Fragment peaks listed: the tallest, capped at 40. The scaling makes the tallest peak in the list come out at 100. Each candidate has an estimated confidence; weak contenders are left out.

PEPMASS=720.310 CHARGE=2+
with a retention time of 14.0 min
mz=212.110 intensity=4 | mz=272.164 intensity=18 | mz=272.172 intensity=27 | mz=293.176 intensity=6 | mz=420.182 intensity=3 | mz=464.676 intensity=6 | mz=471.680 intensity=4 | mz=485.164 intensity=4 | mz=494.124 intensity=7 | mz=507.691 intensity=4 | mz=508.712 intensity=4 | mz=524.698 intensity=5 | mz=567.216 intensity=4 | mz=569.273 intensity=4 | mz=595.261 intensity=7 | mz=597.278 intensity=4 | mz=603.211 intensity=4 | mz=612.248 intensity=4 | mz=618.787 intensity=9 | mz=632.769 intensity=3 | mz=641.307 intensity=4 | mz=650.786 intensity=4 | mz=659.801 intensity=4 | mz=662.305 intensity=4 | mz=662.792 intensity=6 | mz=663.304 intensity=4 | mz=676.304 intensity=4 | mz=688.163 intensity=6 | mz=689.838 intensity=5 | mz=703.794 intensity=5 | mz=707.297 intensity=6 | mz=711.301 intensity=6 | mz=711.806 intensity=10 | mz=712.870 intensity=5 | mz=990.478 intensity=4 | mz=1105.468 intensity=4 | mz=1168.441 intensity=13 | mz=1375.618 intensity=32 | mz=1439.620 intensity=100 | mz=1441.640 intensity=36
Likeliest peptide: DHGHM[Oxidation]LAAGM[Oxidation]DPR
Posterior probability: 90%
Other possibilities: none in contention
Bonds covered: 4 of 12
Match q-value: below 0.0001
Precursor neutral mass: 1438.605 Da
Stretches of unproven order: H2-L6, A8-D11, P12-R13
Ions assigned:
272.172  y2
662.305  y6
662.792  y12++
707.297  b6
1168.441  b11
711.301  precursor-H2O++
711.806  precursor-NH3++
1439.620  precursor

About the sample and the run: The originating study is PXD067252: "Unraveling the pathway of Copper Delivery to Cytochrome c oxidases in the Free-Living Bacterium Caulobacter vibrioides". The biological material was derived from Caulobacter vibrioides NA1000. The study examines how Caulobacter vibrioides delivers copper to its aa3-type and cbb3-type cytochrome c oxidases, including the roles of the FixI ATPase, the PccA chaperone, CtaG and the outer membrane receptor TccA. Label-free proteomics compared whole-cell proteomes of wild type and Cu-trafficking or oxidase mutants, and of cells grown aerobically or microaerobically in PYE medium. Conditions of this sample: strain: NA1000; material: whole cells. Proteolytic enzyme: trypsin. Mass spectrometer: timsTOF Pro.